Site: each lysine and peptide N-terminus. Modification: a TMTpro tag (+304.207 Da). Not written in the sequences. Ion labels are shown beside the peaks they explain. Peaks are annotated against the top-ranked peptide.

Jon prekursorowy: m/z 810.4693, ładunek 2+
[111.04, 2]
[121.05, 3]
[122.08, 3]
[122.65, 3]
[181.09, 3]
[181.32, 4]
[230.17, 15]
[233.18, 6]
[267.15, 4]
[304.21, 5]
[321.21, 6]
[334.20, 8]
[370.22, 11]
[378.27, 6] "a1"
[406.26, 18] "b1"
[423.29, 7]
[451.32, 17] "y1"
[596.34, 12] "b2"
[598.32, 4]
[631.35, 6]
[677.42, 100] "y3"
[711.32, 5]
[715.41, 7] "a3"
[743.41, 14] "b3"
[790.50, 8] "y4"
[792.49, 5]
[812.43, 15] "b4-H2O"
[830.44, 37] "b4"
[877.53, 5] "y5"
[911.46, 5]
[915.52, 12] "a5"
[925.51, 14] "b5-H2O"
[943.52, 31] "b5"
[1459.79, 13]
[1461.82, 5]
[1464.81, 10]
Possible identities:
- TW[Trp->Kynurenin]FSIPEK | 0.90
PTMs: oxidation to kynurenine on W2 | Chemical formula: C64[13C]14H120N12[15N]4O20 | Calculated monoisotopic mass: 1618.9216 Da | Mass error: +1.5 ppm | Explained intensity: 69%

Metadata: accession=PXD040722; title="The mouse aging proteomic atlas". Biological source: Mus musculus. Recorded for this sample: strain: C57BL/6J; genotype: wild type; mixed in run: ages 6, 15, 24 and 30 months. The sample was digested using trypsin. Instrument used: Orbitrap Fusion Lumos.